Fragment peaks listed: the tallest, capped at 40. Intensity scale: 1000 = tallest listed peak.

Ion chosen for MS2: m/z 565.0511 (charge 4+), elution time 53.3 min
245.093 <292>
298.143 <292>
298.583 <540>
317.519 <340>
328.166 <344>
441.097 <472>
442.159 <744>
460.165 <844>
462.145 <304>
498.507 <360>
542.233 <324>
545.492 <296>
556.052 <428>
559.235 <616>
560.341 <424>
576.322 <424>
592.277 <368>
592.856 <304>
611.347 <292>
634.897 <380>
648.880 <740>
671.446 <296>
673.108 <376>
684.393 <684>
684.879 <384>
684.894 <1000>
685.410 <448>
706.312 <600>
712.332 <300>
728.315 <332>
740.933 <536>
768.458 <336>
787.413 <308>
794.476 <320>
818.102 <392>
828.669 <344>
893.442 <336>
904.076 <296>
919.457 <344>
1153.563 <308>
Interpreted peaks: y10^2 = 648.880 | y11^2 +A = 684.393 | y12^2 +L = 740.933 | b4 = 460.165 | b5 +V = 559.235 | b6 +F = 706.312 | b4-H2O = 442.159 | y11^2 iso1 = 684.894
Suggested sequence: DQDTVFALANYILFKGKWK
Certainty: 0.90
PTMs: none; Elemental formula: C108H161N25O28; Theoretical neutral mass: 2256.1943 Da; Precursor mass error: -8.4 ppm; Share of listed intensity explained: 34%; Bonds covered: 6 of 18; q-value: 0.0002; Neutral mass: 2256.175 Da

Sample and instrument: In terms of species, the sample is from Mus musculus. The samples were not digested with a protease. Mass spectrometer: timsTOF HT.